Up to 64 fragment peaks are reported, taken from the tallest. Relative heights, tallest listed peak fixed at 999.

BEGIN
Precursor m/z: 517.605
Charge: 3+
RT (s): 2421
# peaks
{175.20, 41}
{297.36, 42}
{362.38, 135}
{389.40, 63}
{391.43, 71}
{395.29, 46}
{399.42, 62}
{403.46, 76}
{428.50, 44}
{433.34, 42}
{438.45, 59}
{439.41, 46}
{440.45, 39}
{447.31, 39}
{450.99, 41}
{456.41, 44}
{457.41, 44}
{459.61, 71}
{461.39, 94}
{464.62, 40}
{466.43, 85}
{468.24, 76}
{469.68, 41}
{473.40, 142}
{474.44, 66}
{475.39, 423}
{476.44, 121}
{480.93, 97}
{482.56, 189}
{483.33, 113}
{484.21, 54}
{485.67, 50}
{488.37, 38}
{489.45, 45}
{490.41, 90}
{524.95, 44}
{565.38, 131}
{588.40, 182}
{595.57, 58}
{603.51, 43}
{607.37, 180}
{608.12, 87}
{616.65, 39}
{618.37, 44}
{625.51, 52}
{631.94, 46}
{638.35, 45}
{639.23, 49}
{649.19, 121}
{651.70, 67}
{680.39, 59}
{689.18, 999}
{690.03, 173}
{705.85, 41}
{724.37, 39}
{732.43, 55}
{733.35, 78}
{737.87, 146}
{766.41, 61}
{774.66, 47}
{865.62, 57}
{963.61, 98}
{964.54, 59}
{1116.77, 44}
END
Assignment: SSYKVPDE(+57.02)ILSQK (moderate, 75%); alternatively SSYKVPD(+57.02)EILSQK (very low, 15%)
Marked peaks (top candidate): 362.38 [y3], 475.39 [y4], 588.40 [y5], 774.66 [y6], 607.37 [y10++], 689.18 [y11++], 732.43 [y12++], 175.20 [b2], 466.43 [b4], 565.38 [b5], 389.40 [b7++], 963.61 [b8], 482.56 [b8++], 595.57 [b10++], 457.41 [y4-H2O], 473.40 [b8-H2O++], 476.44 [y4 iso1], 964.54 [b8 iso1]

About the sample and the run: The sample comes from Drosophila melanogaster. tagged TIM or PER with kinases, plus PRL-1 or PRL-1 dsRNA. The sample: strain: S2; material: cells, immunoprecipitated gel band. Proteolytic enzyme: trypsin. Which instrument and fragmentation? LTQ Orbitrap Elite and CID. The fragment scans are low resolution (about ±0.5 m/z).